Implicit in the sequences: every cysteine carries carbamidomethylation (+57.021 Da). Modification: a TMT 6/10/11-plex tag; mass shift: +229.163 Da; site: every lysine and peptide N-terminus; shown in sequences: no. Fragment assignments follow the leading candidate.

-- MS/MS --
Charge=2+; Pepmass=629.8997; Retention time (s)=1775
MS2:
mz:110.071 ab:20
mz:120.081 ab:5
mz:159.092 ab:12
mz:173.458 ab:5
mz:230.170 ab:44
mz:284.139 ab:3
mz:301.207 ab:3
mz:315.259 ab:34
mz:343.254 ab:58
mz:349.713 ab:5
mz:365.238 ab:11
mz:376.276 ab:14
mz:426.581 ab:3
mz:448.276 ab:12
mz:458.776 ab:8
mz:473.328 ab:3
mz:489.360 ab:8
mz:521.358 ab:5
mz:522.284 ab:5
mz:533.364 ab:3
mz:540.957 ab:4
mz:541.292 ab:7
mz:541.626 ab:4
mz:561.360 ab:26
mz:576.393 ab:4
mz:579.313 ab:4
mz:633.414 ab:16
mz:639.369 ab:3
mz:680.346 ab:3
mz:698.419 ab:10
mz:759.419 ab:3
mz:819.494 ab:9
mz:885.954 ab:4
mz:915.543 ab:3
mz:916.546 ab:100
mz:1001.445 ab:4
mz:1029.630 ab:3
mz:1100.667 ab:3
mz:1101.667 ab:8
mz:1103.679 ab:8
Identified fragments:
376.276 y1 +K
489.360 y2 +L
576.393 y3 +S
633.414 y4 +G
819.494 y5 +W
916.546 y6 +P
458.776 y6^2
343.254 b1 +I
315.259 a1
284.139 int. PW
159.092 W immonium
230.170 tag ion
Shortlist:
1. IPWGSLK | almost certain, 99%
Modified residues: only the fixed ones; Theoretical neutral mass: 1257.7851 Da; Share of listed intensity explained: 64%; Cleavages seen: 6 of 6; Organism: Homo sapiens; Observed mass: 1257.785 Da

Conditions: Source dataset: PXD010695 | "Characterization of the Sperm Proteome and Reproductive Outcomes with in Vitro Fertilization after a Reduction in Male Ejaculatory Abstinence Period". This one is from Homo sapiens. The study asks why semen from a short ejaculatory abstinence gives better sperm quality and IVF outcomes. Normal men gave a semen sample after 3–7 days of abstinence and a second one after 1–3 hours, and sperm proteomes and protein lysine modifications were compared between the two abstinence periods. Recorded for this sample: material: sperm from semen; clinical group: normal. Enzyme: trypsin. The fragmentation method was HCD, and the measurements were made on Orbitrap Fusion.